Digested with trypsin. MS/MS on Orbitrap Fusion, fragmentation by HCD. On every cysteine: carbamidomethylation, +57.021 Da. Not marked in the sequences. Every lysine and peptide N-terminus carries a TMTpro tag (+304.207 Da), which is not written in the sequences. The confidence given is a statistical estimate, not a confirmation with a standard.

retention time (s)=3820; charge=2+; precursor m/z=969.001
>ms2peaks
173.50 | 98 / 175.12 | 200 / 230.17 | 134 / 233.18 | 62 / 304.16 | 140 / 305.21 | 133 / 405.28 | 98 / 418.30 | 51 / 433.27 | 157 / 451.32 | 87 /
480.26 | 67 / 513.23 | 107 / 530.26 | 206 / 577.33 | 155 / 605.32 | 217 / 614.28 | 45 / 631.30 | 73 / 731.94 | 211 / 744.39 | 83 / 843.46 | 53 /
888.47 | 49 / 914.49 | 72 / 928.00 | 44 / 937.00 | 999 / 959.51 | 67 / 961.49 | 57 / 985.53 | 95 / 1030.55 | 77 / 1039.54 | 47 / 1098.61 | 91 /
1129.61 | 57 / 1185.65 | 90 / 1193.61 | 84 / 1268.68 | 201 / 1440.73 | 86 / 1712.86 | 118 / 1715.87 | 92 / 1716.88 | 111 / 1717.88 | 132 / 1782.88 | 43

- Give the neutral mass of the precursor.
  Neutral mass: 1935.987 Da; formula: (m/z − 1.00728) × 2.

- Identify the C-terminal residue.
  Arginine, written R.

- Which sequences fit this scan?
  QGDM(+15.99)SLAAVLTPEER (confident, 99%)

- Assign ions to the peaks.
  - 175.12: y1
- 304.16: y2
- 530.26: y4
- 631.30: y5
- 744.39: y6
- 843.46: y7
- 914.49: y8
- 985.53: y9
- 1098.61: y10
- 1185.65: y11
- 433.27: b1
- 605.32: b3
- 1193.61: b9
- 513.23: y4-NH3
- 614.28: y5-NH3
- 1268.68: y12-CH4SO
- 1440.73: y14-CH4SO
- 888.47: b6-CH4SO
- 959.51: b7-CH4SO
- 1030.55: b8-CH4SO
- 1129.61: b9-CH4SO
- 405.28: a1
- 577.33: a3
- 937.00: parent-CH4SO++
- 305.21: tag ion

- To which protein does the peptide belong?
  RCG25289 (Epm2aip1, A6I3J2), residues 83 to 97.

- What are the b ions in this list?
  b1, b3 and b9.